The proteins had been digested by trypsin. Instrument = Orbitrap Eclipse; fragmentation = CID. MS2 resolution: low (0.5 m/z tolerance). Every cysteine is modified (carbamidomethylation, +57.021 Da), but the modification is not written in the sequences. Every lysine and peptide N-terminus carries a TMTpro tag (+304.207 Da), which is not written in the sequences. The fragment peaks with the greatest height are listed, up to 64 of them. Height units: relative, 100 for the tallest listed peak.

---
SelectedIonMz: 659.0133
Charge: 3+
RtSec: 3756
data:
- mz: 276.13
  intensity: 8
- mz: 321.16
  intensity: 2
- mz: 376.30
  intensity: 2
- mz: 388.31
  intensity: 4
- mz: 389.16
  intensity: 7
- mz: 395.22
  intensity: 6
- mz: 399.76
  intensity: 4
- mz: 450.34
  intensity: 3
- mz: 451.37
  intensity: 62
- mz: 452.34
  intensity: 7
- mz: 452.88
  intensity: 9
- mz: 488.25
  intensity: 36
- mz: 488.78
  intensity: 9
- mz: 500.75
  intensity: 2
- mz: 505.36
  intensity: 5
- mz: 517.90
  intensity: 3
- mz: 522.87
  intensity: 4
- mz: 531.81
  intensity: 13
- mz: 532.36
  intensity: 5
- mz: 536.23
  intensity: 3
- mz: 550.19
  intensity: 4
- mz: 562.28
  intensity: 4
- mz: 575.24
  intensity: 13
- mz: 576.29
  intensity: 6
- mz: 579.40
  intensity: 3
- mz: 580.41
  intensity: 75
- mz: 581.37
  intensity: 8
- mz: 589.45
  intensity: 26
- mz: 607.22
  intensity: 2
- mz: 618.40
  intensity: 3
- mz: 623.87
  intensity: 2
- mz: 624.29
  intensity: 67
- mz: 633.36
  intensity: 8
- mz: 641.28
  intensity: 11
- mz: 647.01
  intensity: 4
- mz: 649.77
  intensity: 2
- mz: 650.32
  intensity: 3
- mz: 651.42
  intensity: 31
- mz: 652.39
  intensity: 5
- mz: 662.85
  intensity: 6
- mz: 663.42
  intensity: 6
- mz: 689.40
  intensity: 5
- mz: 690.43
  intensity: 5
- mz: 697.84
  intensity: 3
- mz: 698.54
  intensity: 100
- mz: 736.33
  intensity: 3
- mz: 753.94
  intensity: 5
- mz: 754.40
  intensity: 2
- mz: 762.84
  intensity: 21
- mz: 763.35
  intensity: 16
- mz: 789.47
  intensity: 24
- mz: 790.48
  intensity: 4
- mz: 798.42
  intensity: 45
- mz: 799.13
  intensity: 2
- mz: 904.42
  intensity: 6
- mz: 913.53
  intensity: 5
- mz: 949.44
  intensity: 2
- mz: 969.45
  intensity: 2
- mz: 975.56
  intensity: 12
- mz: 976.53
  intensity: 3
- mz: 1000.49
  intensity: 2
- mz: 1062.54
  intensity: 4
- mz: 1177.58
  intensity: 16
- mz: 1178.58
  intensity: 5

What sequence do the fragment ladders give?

For the precursor at m/z 659.0133 in charge state 3+, the neutral mass is 1974.018 Da.

Reading the y ions from the C-terminus, with water plus a proton (19.018) as the start:
y1 451.37: +432.35 = K(+304.21)
y2 580.41: +129.04 = E
y3 651.42: +71.01 = A
y4 798.42: +147.00 = F
y5 913.53: +115.11 = D
y6 1000.49: +86.96 = S
From the final y ion to the whole peptide (MH+): 974.54 = an unread stretch

From the N-terminus, the b series, with one proton (1.007) as its origin:
b1 376.30: +375.29 = A with the terminal +304.21
b2 505.36: +129.06 = E
b? 690.43: +185.07 = a gap (could be A + N, or G + Q, in either order)
b? 789.47: +99.04 = V
b? 904.42: +114.95 = D
b? 975.56: +71.14 = A
b? 1062.54: +86.98 = S
b? 1177.58: +115.04 = D

That gives AE{185.07}VDASDFAEK; these steps do not settle the rest.

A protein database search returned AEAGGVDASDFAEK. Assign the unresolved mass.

AGG weighs 185.080, for the gap of 185.07.
Peptide mass: 1974.019 Da (calculated).

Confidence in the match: near certain
Marked peaks: b1 376.30, y4²⁺ 399.76, y1 451.37, y1 13C 452.34, b7²⁺ 452.88, b8²⁺ 488.25, y6²⁺ 500.75, b2 505.36, b9²⁺ 531.81, y7²⁺ 536.23, y2 580.41, y2 13C 581.37, b10²⁺ 589.45, y3 651.42, y3 13C 652.39, b12-H2O²⁺ 689.40, b5 690.43, b12²⁺ 698.54, b13²⁺ 762.84, b6 789.47, b6 13C 790.48, y4 798.42, b7 904.42, y5 913.53, b8 975.56, b8 13C 976.53, y6 1000.49, b9 1062.54, b10 1177.58, b10 13C 1178.58